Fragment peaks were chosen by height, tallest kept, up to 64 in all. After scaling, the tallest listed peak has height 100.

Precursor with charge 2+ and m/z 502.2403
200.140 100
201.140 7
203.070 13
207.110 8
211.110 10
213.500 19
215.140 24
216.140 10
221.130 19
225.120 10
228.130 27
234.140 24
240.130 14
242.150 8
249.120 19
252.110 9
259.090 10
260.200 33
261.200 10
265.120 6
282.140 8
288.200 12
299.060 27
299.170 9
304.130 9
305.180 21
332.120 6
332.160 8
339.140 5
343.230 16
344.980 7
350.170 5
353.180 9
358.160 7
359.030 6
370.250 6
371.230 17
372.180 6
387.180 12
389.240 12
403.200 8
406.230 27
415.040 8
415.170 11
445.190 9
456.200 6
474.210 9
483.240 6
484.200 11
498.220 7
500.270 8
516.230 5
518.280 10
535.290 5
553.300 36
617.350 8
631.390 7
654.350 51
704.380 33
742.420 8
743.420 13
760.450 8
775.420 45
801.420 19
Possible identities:
* DSFTFTASK (99%)
PTMs: none | Monoisotopic mass: 1002.4658 Da | Share of listed intensity explained: 19% | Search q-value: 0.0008 | Observed mass: 1002.466 Da | Specificity: one end was not made by the enzyme | Residues the ladder does not order: D1-S2, A7-K9
Peaks accounted for: {"203.070": "b2+", "305.180": "y3+", "332.120": "b3-H2O+", "406.230": "y4+", "535.290": "y5-H2O+", "553.300": "y5+", "654.350": "y6+", "801.420": "y7+"}

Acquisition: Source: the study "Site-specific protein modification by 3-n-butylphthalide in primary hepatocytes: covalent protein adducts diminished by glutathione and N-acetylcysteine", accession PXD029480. Source species: Rattus norvegicus. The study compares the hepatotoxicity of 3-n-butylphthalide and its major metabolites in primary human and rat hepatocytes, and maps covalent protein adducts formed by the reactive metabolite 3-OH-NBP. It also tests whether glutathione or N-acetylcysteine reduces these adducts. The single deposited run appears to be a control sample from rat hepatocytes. Peptides were generated by digestion with trypsin. These spectra were measured on Q Exactive HF-X.